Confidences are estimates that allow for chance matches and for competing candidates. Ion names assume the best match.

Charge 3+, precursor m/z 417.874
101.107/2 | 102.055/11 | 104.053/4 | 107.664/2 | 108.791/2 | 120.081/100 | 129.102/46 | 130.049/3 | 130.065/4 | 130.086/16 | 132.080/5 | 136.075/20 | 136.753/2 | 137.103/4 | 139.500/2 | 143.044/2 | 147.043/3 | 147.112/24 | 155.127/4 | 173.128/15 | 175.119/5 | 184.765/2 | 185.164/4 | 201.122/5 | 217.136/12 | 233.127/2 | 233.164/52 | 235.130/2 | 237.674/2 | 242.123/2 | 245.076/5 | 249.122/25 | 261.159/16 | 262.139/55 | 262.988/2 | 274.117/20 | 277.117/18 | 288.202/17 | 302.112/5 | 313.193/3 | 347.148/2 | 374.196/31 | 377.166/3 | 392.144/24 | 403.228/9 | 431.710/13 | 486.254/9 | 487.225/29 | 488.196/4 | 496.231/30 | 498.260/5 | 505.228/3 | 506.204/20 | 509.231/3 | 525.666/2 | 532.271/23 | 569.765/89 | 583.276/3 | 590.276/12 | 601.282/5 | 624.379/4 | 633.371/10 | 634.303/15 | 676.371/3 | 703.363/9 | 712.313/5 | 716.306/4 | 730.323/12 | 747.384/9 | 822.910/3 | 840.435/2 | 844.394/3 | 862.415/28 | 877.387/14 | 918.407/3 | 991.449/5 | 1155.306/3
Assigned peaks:
147.112: y1+ +K
262.139: y2+ +D
377.166: y3+ +D
506.204: y4+ +E
634.303: y5+ +K
747.384: y6+ +L
374.196: y6++
862.415: y7+ +D
431.710: y7++
991.449: y8+ +E
496.231: y8++
569.765: y9++ +F
261.159: b2+ +LF
505.228: b4+ +ED
129.102: y1-H2O+
130.086: y1-NH3+
488.196: y4-H2O+
844.394: y7-H2O+
233.164: a2+
245.076: int ED
249.122: int FE-CO
277.117: int FE
392.144: int FED
486.254: int EDLK
101.107: imm(K)
102.055: imm(E)
120.081: imm(F)
Leading candidate: LFEDLKEDDK
How sure: secure, 99%
Mods: none
Monoisotopic mass: 1250.6030 Da
Intensity explained: 67%

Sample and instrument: Biological source: Homo sapiens. Sample details: material: cells; strain: 143B.TK- and its rho0 derivative (mixed); method: SILAC labelling, Q Exactive; silac mix: rho0 cells versus parental 143B.TK- cells; fraction: pH 3. The digestion used trypsin. Ions fragmented via HCD.